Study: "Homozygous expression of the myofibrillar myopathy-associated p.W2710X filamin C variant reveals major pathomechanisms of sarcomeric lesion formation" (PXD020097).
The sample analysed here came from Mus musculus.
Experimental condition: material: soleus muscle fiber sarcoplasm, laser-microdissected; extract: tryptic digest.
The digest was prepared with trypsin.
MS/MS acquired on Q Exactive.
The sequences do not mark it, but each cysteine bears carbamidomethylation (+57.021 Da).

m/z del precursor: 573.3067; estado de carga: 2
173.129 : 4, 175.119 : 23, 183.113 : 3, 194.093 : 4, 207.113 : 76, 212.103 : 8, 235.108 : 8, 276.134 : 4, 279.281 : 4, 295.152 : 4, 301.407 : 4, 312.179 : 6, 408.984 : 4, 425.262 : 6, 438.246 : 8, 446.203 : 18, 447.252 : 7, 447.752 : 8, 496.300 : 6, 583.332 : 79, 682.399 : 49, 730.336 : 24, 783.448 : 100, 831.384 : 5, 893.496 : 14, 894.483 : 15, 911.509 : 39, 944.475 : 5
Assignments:
175.12 y1
312.18 y2
425.26 y3
496.30 y4
583.33 y5
682.40 y6
783.45 y7
911.51 y8
235.11 b2
295.15 y2-NH3
893.50 y8-H2O
894.48 y8-NH3
447.25 y8-H2O++
446.20 b4-H2O
207.11 a2
276.13 internal FQ
Likeliest peptide: SFQTVSALHR
Posterior probability: 99%
Molecular formula: C50H80N16O15
Matched intensity: 85%
Cleavages seen: 8 of 9
Measured neutral mass: 1144.599 Da
Termini: one end was not made by the enzyme
Residues the ladder does not order: S1-F2